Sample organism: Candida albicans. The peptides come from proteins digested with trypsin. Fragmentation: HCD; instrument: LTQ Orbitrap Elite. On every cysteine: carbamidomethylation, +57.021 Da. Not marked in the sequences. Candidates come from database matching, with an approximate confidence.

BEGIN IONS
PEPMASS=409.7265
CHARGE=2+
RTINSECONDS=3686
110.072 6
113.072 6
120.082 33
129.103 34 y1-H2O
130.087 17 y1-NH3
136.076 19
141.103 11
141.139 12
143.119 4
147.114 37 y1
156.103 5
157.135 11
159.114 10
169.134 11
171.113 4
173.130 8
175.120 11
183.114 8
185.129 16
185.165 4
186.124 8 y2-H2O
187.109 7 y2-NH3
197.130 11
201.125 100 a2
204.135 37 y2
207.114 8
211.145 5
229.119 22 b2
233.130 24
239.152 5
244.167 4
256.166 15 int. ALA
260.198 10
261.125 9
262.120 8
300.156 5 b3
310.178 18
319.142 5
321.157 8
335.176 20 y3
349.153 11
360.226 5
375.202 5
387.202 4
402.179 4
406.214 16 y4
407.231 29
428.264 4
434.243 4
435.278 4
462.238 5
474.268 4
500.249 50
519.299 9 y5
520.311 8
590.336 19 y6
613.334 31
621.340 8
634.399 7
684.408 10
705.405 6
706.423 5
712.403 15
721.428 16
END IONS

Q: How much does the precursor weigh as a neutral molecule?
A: The neutral mass is 817.438 Da, from (m/z − 1.00728) × 2.

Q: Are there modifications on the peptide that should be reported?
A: No reportable modification.

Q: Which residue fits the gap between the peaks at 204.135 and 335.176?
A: Measured gap 131.041 versus residue mass 131.040: a match to methionine (M).

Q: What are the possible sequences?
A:
  DLALAMGK (confidence 0.99)